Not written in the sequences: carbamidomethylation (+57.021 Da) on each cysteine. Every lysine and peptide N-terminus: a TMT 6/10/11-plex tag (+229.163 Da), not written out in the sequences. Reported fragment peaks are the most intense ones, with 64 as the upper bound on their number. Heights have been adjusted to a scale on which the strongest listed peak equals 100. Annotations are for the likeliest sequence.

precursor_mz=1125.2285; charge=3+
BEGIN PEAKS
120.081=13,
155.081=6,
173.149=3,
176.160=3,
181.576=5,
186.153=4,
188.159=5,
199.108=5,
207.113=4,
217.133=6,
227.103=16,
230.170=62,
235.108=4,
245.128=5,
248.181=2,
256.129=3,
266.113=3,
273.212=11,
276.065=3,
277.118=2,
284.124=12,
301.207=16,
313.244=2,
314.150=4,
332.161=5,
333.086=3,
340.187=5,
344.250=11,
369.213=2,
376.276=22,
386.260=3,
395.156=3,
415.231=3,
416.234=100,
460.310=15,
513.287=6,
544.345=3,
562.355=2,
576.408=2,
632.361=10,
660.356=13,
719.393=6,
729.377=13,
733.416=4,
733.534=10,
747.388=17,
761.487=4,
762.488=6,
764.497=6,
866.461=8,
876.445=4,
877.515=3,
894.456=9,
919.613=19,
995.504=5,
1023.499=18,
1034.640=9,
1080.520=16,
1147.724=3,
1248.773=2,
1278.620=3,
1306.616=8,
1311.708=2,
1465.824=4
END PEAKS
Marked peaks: [(120.081, "imm. F"), (155.081, "internal-GP"), (199.108, "internal-PE-CO"), (207.113, "internal-FS-CO"), (217.133, "internal-PF-CO"), (227.103, "internal-PE"), (230.170, "intact tag"), (235.108, "internal-FS"), (245.128, "internal-PF"), (266.113, "internal-EGP-H2O"), (273.212, "a1"), (276.065, "internal-DC"), (277.118, "internal-FE"), (284.124, "internal-EGP"), (301.207, "b1"), (314.150, "internal-PFS-H2O"), (332.161, "internal-PFS"), (333.086, "internal-CDG"), (340.187, "internal-PEI"), (376.276, "y1"), (416.234, "b2"), (460.310, "y3²⁺"), (513.287, "b3"), (544.345, "internal-WK"), (632.361, "a4"), (660.356, "b4"), (719.393, "a5"), (729.377, "b5-H2O"), (733.416, "y8²⁺"), (733.534, "y2"), (747.388, "b5"), (866.461, "a6"), (876.445, "b6-H2O"), (894.456, "b6"), (919.613, "y3"), (995.504, "a7"), (1023.499, "b7"), (1034.640, "y4"), (1080.520, "b8"), (1147.724, "y5"), (1248.773, "y6"), (1278.620, "a10"), (1306.616, "b10"), (1465.824, "y8")]
Leading candidate: ADPFSFEGPEIVDCDGCTIDWKK (secure, 99%)
Molecular formula: C142[13C]12H232N31[15N]3O46S2
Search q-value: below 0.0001
Protein's organism: Mus musculus
Residues the ladder does not order: P9-E10, I11-D15, G16-C17

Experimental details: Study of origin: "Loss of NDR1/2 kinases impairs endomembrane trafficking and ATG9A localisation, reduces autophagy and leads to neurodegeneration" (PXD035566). The origin of the sample is Mus musculus. Experimental condition: strain: C57BL/6J background; material: hippocampus; time: postnatal day 20; extract: total proteome (phospho-enrichment flow-through), high-pH reversed-phase fraction; tmt mix: 5 control and 5 Ndr1/2 double knockout hippocampi; fraction: high-pH fraction 4. The sample was digested using trypsin. Acquisition details: instrument Orbitrap Eclipse, fragmentation HCD.